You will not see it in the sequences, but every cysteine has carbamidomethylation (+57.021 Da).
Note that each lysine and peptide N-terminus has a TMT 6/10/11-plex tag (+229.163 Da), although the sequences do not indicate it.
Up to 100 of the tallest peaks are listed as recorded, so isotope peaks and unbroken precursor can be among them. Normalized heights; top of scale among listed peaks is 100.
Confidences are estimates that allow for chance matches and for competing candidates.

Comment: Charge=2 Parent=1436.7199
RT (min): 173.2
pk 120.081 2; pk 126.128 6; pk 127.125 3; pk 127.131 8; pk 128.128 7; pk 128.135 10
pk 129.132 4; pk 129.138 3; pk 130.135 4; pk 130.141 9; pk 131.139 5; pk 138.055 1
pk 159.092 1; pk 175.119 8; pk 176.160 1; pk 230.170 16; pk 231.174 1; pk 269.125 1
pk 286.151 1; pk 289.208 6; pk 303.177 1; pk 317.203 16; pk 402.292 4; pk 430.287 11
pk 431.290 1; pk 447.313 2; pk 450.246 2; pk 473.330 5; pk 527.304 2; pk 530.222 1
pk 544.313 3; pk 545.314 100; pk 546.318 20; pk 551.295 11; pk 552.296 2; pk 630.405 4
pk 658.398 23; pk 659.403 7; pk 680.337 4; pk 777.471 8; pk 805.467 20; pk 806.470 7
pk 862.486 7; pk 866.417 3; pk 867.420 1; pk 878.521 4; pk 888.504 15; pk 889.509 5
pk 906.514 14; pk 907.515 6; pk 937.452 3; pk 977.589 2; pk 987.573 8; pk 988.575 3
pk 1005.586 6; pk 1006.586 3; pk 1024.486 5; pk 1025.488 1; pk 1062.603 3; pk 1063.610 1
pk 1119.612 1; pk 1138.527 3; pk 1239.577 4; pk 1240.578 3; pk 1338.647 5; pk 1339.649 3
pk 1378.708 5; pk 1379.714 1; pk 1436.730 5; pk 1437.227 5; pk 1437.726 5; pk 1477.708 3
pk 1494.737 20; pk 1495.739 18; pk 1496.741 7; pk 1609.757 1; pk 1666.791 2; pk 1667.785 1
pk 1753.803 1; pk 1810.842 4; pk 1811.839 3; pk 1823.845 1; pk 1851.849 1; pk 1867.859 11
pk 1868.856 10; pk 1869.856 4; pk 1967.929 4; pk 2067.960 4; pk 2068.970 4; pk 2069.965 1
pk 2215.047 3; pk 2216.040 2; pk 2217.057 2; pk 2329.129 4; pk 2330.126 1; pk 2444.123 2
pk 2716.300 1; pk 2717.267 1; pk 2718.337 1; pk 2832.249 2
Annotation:
F immonium 120.081
tag reporter 126.128
tag reporter 127.125
tag reporter 127.131
tag reporter 128.128
tag reporter 128.135
tag reporter 129.132
tag reporter 129.138
tag reporter 130.135
tag reporter 130.141
tag reporter 131.139
W immonium 159.092
y1 175.119
intact tag 230.170
intact tag 13C 231.174
y2-NH3 286.151
a1 289.208
y2 303.177
b1 317.203
a2 402.292
b2 430.287
b2 13C 431.290
y3 450.246
b3-H2O 527.304
b3 545.314
b3 13C 546.318
y4 551.295
y4 13C 552.296
a4 630.405
b4 658.398
b4 13C 659.403
y5 680.337
a5 777.471
b5 805.467
b5 13C 806.470
y6 866.417
y6 13C 867.420
a6 878.521
b6-H2O 888.504
b6-H2O 13C 889.509
b6 906.514
b6 13C 907.515
y7 937.452
a7 977.589
b7-H2O 987.573
b7-H2O 13C 988.575
b7 1005.586
b7 13C 1006.586
y8 1024.486
y8 13C 1025.488
b8 1062.603
b8 13C 1063.610
y9 1138.527
y10 1239.577
y10 13C 1240.578
y11 1338.647
y11 13C 1339.649
b12 1378.708
b12 13C 1379.714
precursor^2+ 1436.730
precursor^2+ 13C 1437.227
precursor^2+ 13C2 1437.726
y13-NH3 1477.708
y13 1494.737
y13 13C 1495.739
y13 13C2 1496.741
y14 1609.757
y15 1666.791
y15 13C 1667.785
y16 1753.803
y17 1810.842
y17 13C 1811.839
y18 1867.859
y18 13C 1868.856
y18 13C2 1869.856
y20 2067.960
y20 13C 2068.970
y20 13C2 2069.965
y21 2215.047
y21 13C 2216.040
y21 13C2 2217.057
First choice: SLDIFTVGGSGDGVVTNSAWETFQR
Confidence: very strong
Molecular formula: C124[13C]4H195N32[15N]O42
Calculated monoisotopic mass: 2871.4242 Da
Share of listed intensity explained: 93%
Cleavages seen: 23 of 24
Source protein: Laminin subunit beta-1 (LAMB1, P07942)
Protein's organism: Homo sapiens
Residues the ladder does not order: G13-V14

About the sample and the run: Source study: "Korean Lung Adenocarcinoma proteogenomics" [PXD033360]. Sample source (organism): Homo sapiens. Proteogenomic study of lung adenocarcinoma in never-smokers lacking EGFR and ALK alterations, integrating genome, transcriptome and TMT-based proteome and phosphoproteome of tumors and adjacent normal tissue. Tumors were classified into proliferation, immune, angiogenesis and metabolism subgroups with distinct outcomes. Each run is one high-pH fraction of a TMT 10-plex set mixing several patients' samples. Proteins were proteolysed with trypsin. The fragmentation method was HCD, and the measurements were made on Q Exactive.